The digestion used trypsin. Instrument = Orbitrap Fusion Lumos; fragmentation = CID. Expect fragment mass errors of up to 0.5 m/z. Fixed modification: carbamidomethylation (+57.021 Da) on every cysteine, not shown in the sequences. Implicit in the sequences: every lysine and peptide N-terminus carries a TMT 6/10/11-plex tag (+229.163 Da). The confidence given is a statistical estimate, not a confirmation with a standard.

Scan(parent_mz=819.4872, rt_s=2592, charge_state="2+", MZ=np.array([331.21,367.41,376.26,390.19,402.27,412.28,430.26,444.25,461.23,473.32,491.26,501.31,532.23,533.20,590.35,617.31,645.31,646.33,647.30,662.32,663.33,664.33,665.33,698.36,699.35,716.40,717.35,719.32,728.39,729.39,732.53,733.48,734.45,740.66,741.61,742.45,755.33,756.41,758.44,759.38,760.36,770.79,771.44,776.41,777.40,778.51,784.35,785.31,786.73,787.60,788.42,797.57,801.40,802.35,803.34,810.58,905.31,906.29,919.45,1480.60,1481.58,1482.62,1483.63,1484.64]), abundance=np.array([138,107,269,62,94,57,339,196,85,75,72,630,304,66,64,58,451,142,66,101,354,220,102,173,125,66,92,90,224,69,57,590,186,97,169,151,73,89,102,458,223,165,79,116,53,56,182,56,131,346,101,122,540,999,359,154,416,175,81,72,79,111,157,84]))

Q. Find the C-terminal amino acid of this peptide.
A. Lysine (K)

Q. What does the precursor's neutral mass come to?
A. Subtract 1.00728 from the m/z and multiply the result by 2: 1636.960 Da.

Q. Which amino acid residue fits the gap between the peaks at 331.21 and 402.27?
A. gap=71.06; residue=alanine (A); residue mass=71.04

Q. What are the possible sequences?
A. TASTEADKK, 99%

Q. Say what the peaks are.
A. 331.21: b1, 376.26: y1, 402.27: b2, 461.23: a3, 590.35: b4, 716.40: y2-NH3, 719.32: b5, 733.48: y2, 734.45: y2 iso1, 810.58: prec-H2O²⁺, 905.31: b7, 906.29: b7 iso1, 919.45: y4

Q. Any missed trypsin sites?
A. Yes, 1; the enzyme did not cut after K8.

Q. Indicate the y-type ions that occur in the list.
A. y1, y2 and y4.